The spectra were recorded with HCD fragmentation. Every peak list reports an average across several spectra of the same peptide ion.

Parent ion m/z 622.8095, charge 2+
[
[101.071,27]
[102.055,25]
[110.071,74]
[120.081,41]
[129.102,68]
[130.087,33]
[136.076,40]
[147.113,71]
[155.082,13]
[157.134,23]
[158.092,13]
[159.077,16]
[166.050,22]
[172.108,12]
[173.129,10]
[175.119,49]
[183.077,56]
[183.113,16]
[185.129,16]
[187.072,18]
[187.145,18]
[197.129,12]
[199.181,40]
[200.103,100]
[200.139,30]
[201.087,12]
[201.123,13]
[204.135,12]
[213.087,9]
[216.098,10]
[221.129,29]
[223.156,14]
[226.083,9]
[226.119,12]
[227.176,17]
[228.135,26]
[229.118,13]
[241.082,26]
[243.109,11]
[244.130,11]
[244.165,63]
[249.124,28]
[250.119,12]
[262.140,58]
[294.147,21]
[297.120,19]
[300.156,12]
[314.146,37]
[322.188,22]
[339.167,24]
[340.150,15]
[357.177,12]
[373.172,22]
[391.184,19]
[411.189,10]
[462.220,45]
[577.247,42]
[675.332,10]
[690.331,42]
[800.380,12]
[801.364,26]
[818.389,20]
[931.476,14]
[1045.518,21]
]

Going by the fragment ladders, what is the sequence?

The neutral mass of the precursor (m/z 622.8095, 2+) is 1243.604 Da.

y ions, from the C-terminus, starting at water plus a proton (19.018):
y1 147.113: +128.095 = K
y2 262.140: +115.027 = D
y3 391.184: +129.044 = E
y4 462.220: +71.036 = A
y5 577.247: +115.027 = D
y6 690.331: +113.084 = L/I
y7 818.389: +128.058 = Q
y8 931.476: +113.087 = L/I
y9 1045.518: +114.042 = N
Delta (MH+ - last y): 199.09 = possibly A + Q (order not shown)

b ladder, read from the N-terminal end, beginning with a proton (1.007):
b2 200.103: +199.096 = possibly A + Q (order not shown)
b3 314.146: +114.043 = N

That gives [199.096 Da]NLQLDAEDK; these steps do not settle the rest. Each L may be isoleucine.

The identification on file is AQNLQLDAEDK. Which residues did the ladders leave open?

AQ accounts for the 199.096 gap (calc. 199.096).
The whole peptide comes to 1243.604 Da, against 1243.604 measured.

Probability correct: 99%
Fragment assignments: 101.071 is Imm-Q, 102.055 is Imm-E, 129.102 is y_1-H2O, 130.087 is y_1-NH3, 147.113 is y_1, 172.108 is a_2, 183.077 is b_2-NH3, 200.103 is b_2, 244.130 is y_2-H2O, 262.140 is y_2, 297.120 is b_3-NH3, 300.156 is internal-LDA, 314.146 is b_3, 357.177 is internal-QLD, 373.172 is y_3-H2O, 391.184 is y_3, 462.220 is y_4, 577.247 is y_5, 690.331 is y_6, 800.380 is y_7-H2O, 801.364 is y_7-NH3, 818.389 is y_7, 931.476 is y_8, 1045.518 is y_9